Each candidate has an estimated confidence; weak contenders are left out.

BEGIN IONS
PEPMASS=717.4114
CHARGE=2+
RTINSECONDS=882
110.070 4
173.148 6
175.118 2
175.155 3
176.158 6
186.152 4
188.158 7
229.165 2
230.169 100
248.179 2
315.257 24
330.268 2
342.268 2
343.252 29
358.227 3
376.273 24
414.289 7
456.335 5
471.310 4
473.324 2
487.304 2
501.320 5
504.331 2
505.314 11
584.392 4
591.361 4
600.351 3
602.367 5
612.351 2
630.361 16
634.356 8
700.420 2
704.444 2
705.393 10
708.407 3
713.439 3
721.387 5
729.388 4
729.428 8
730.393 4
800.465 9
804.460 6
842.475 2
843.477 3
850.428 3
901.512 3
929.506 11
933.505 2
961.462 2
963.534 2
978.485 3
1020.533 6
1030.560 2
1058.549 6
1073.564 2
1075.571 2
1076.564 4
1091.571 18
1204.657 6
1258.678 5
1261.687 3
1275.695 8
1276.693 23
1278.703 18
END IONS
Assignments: 376.273 y1 +K(tmt) | 505.314 y2 +E | 634.356 y3 +E | 721.387 y4 +S | 850.428 y5 +E | 978.485 y6 +Q | 1091.571 y7 +L | 343.252 b1 +(tmt)-I | 456.335 b2 +L | 584.392 b3 +Q | 713.439 b4 +E | 800.465 b5 +S | 929.506 b6 +E | 1058.549 b7 +E | 487.304 y2-18 | 961.462 y6-17 | 1073.564 y7-18 | 315.257 a1 | 901.512 a6 | 1030.560 a7 | 708.407 parent-18^2 | 230.169 whole tag
Potential peptides:
1. (tmt)-ILQESEEK(tmt) (prob. 0.99)
PTMs: a TMT 6/10/11-plex tag on the N-terminus and a TMT 6/10/11-plex tag on K8
Theoretical neutral mass: 1432.8179 Da
Precursor mass error: -6.7 ppm
Cleavages seen: 7 of 7
Residues the ladder does not order: none

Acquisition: Enzymatic digestion was performed using trypsin. The spectra were recorded with HCD fragmentation.